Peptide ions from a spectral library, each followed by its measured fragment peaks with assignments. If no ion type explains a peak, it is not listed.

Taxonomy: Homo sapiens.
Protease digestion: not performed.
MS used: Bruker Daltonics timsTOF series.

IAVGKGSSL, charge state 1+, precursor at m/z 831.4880
285.195 = 50 "internal VGK" | 360.185 = 29 "internal KGSS" | 491.279 = 156 "y5"
526.331 = 289 "b6" | 530.289 = 117 "y6-H2O" | 548.299 = 999 "y6"
613.357 = 325 "b7" | 614.369 = 45 "b7 M+1" | 647.368 = 798 "y7"
682.381 = 141 "b8-H2O" | 700.393 = 432 "b8" | 718.401 = 326 "y8"
813.483 = 311 "prec-H2O"
Confidence in the match: confident, 99%

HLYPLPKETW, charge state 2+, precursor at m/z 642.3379
251.145 = 199 "b2" | 396.194 = 450 "b3-H2O" | 414.209 = 165 "b3"
456.241 = 156 "internal PKET" | 624.347 = 491 "b5" | 633.317 = 716 "prec-H2O++"
660.329 = 999 "y5" | 773.414 = 77 "y6" | 870.457 = 453 "y7"
978.541 = 114 "b8" | 1033.531 = 951 "y8" | 1146.619 = 160 "y9"
Confidence in the match: confident, 99%

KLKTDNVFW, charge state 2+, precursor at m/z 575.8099
352.163 = 215 "y2" | 400.237 = 36 "b7++" | 430.189 = 58 "internal TDNV"
465.256 = 48 "b8-NH3++" | 683.370 = 75 "b6-NH3" | 700.392 = 186 "b6"
771.463 = 230 "a7" | 781.459 = 67 "b7-H2O" | 782.437 = 175 "b7-NH3"
799.460 = 999 "b7" | 909.455 = 86 "y7" | 918.543 = 309 "a8"
928.503 = 51 "b8-H2O" | 929.510 = 135 "b8-NH3" | 946.530 = 924 "b8"
1022.527 = 87 "y8" | 1150.609 = 479 "prec"
Confidence in the match: confident, 99%